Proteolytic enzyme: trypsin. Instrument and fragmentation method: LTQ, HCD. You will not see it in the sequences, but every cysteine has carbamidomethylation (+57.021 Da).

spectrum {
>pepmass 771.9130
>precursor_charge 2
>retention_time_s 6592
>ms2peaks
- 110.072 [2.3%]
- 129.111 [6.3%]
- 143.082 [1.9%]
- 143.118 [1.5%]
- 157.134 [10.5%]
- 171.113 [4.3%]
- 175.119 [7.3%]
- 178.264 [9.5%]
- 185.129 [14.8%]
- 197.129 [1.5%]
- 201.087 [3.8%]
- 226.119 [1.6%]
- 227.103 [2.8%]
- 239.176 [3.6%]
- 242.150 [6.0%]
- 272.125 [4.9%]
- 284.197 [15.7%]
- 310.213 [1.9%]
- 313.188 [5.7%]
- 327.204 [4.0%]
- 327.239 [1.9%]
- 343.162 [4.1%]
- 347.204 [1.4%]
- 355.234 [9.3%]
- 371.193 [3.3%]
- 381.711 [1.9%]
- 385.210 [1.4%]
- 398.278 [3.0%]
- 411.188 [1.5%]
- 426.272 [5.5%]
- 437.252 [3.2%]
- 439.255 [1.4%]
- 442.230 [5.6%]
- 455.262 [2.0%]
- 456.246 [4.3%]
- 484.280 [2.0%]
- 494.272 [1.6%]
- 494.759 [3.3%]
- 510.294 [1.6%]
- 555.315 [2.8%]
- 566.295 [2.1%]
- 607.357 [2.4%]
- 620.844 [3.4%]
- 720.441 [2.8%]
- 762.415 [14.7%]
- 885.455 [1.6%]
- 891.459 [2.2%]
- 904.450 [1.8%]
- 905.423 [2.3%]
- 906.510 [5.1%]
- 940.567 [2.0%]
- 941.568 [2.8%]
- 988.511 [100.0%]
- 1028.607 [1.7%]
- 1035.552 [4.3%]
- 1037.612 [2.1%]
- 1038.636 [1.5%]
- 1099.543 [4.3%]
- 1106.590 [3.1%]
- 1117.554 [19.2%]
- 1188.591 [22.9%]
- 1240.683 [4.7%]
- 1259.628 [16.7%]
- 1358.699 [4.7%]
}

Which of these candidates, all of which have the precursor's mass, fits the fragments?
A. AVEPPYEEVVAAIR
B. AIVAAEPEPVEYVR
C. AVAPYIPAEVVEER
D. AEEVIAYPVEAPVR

Select B (AIVAAEPEPVEYVR).

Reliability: 0.99
Explained peaks: 175.12 = y1 +R, 437.25 = y3 +YV, 566.30 = y4 +E, 762.42 = y6 +PV, 891.46 = y7 +E, 988.51 = y8 +P, 494.76 = y8(2+), 1117.55 = y9 +E, 1188.59 = y10 +A, 1259.63 = y11 +A, 1358.70 = y12 +V, 185.13 = b2 +AI, 284.20 = b3 +V, 355.23 = b4 +A, 426.27 = b5 +A, 555.32 = b6 +E, 1099.54 = y9-H2O, 157.13 = a2, 327.24 = a4, 398.28 = a5, 143.08 = int. AA, 143.12 = int. VA-CO, 171.11 = int. VA, 197.13 = int. PV, 201.09 = int. AE, 227.10 = int. EP, 242.15 = int. VAA, 272.13 = int. AAE, 371.19 = int. VAAE